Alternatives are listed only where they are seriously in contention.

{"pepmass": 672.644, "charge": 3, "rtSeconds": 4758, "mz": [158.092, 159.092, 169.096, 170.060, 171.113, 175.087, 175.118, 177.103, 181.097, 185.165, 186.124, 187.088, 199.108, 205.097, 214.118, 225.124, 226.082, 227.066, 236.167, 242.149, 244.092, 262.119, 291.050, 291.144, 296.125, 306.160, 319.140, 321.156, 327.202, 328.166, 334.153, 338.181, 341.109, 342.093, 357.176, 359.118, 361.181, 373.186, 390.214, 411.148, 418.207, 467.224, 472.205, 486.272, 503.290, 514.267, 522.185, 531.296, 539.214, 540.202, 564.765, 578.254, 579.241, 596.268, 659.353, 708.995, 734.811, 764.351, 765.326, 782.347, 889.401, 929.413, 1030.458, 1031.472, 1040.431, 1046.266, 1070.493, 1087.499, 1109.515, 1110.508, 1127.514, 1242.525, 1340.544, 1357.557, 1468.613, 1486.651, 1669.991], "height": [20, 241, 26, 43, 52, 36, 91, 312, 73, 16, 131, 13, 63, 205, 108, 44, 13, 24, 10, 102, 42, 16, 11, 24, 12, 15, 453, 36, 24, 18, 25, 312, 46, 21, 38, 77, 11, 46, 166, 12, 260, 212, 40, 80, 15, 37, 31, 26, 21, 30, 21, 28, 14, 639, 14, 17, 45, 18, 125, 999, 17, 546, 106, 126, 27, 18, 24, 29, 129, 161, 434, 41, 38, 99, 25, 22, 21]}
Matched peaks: 175.118 (y1+ +R) | 338.181 (y2+ +Y) | 467.224 (y3+ +E) | 596.268 (y4+ +E) | 782.347 (y5+ +W) | 929.413 (y6+ +F) | 1030.458 (y7+ +T) | 1127.514 (y8+ +P) | 1242.525 (y9+ +D) | 1357.557 (y10+ +D) | 205.097 (b2+ +GF) | 319.140 (b3+ +N) | 418.207 (b4+ +V) | 531.296 (b5+ +I) | 659.353 (b6+ +Q) | 889.401 (b8+ +DD) | 1087.499 (b10+ +PT) | 158.092 (y1-NH3+) | 321.156 (y2-NH3+) | 578.254 (y4-H2O+) | 579.241 (y4-NH3+) | 765.326 (y5-NH3+) | 1109.515 (y8-H2O+) | 1340.544 (y10-NH3+) | 1468.613 (y11-NH3+) | 734.811 (y11-NH3++) | 187.088 (b2-H2O+) | 514.267 (b5-NH3+) | 177.103 (a2+) | 291.144 (a3+) | 390.214 (a4+) | 171.113 (internal PT-CO) | 181.097 (internal PT-H2O) | 186.124 (internal NV-CO) | 199.108 (internal PT) | 214.118 (internal NV) | 242.149 (internal IQ) | 244.092 (internal QD) | 262.119 (internal FN) | 306.160 (internal FW-CO) | 327.202 (internal NVI) | 334.153 (internal FW) | 357.176 (internal IQD) | 359.118 (internal QDD) | 472.205 (internal IQDD) | 159.092 (imm(W))
Putative IDs: {"GFNVIQDDPTFWEEYR": "99%"}
Elemental formula: C93H126N22O29 | Monoisotopic mass: 2014.9061 Da | Bonds covered: 14 of 15 | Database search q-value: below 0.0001 | From protein: Tryptophan synthase (SMACR_08139, A0A8S8ZDN7) | Protein's organism: Sordaria macrospora | Measured neutral mass: 2014.910 Da

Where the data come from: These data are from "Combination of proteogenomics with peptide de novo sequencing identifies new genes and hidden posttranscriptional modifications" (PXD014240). The sample was obtained from Sordaria macrospora. Conditions of this sample: strain: R19027 (wild type); genotype: wild type; genome: PRJNA391581; material: mycelium; time: 7 days; medium: BMM liquid medium; method: trypsin digestion, pH 8. Digested with trypsin.